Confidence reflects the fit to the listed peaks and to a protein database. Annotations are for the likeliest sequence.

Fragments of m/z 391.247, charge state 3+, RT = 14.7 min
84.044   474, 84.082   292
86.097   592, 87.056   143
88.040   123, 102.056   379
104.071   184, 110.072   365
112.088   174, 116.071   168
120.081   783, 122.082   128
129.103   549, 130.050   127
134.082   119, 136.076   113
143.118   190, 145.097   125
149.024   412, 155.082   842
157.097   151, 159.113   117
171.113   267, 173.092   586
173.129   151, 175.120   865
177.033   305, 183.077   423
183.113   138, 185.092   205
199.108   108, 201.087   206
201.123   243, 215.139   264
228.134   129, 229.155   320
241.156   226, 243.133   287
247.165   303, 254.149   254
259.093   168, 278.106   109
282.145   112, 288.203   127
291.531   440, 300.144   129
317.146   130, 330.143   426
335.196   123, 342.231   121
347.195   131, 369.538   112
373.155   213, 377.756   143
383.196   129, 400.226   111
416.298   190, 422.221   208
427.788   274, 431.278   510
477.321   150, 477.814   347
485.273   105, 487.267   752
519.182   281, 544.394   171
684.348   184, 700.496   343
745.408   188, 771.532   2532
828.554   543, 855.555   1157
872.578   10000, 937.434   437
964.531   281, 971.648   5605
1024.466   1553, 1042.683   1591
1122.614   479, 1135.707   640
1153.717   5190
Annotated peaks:
- 175.120: y1
- 288.203: y2
- 416.298: y3
- 544.394: y4
- 700.496: y5
- 771.532: y6
- 872.578: y7
- 291.531: y7^3+
- 971.648: y8
- 1042.683: y9
- 201.087: b2
- 377.756: y6-17^2+
- 855.555: y7-17
- 427.788: y7-18^2+
- 477.321: y8-18^2+
- 477.814: y8-17^2+
- 183.077: b2-18
- 282.145: b3-18
- 383.196: b4-18
- 102.056: a1
- 173.092: a2
- 143.118: int. AV-28
- 171.113: int. AV
- 173.129: int. VT-28
- 183.113: int. VT-18
- 201.123: int. VT
- 84.044: imm. E-18
- 84.082: imm. K-17
- 86.097: imm. L/I
- 112.088: imm. R-17
Suggested sequence: EAVTARKKLR
Assignment confidence: 0.99
Modified residues: none | Formula: C50H94N18O14 | Calculated monoisotopic mass: 1170.7197 Da | Cleavages seen: 9 of 9 | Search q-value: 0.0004 | Protein match: Germinal-center associated nuclear protein (MCM3AP, O60318) | Protein positions: 1248-1257 | Protein's organism: Homo sapiens | Order not fixed by the main ion series: none

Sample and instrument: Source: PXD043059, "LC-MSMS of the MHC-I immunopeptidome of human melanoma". Sample: Homo sapiens. Sample details: extract: MHC class I immunoprecipitated peptides. A protease was not used on the sample before the peptides were measured. The instrument was orbitrap.